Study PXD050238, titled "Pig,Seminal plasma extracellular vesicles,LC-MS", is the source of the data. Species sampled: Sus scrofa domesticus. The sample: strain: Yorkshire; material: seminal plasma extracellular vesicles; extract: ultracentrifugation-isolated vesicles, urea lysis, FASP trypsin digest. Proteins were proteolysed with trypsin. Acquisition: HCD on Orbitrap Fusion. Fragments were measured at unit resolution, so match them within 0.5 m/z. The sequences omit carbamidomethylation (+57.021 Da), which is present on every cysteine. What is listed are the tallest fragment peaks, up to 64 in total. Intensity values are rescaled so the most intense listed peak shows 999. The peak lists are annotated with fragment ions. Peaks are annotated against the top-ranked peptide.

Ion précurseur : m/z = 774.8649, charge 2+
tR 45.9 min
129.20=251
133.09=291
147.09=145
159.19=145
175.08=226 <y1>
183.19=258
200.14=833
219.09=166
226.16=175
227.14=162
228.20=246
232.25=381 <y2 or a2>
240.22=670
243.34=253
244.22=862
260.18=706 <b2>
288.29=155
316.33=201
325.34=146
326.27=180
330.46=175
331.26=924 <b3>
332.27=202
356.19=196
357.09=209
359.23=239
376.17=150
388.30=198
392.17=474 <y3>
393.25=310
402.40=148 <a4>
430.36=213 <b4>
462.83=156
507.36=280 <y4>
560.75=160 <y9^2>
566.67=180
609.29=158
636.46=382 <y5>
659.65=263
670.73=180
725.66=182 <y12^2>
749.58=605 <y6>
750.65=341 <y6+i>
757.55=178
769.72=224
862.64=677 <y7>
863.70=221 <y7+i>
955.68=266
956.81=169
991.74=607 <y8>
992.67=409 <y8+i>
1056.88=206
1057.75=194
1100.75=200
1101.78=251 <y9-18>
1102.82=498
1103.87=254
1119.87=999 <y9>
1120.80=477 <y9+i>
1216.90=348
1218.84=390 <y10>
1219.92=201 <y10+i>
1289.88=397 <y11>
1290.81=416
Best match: VCAVQEIIEDCGR
Conf.: confident
Modified residues: only the fixed ones
Chemical formula: C62H105N19O23S2
Error: +5.2 ppm
Intensity explained: 47%
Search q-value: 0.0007
Residues whose order the peaks leave open: C11-G12